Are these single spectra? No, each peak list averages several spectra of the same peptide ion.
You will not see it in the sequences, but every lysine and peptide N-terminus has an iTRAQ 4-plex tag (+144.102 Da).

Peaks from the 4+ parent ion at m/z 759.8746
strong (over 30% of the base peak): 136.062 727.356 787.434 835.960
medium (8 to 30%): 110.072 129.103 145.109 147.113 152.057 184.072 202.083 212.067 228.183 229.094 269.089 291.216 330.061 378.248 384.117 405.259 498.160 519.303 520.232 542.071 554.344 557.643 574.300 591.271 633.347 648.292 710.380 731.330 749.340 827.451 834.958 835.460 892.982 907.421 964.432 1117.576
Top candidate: M[Oxidation]NNAGTTNNSSNPPSKPQASTNNNK
Match probability: 0.99
PTMs: oxidation on M1 | Chemical formula: C113[13C]9H202N39[15N]3O46S | Intensity explained: 60% | Bonds covered: 13 of 24 | Order not shown by the fragments: M1-N3, T7-N8, N9-S11, P14-K16, P17-T21
Assignments: 835.96 = y13²⁺, 787.43 = y12²⁺, 291.22 = y1, 557.64 = y13³⁺, 1117.58 = y9, 405.26 = y2, 591.27 = b4, 648.29 = b5, 229.09 = int(NN), 827.45 = y13-NH3²⁺, 749.34 = b6, 145.11 = tag ion, 519.30 = y3, 520.23 = b3, 554.34 = int(PPSK), 202.08 = int(NS), 964.43 = b8, 731.33 = b6-H2O, 633.35 = y4, 892.98 = y14²⁺, 184.07 = int(NS-H2O)

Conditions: The sample under study is from Plasmodium falciparum. The peptide ions were fragmented by HCD.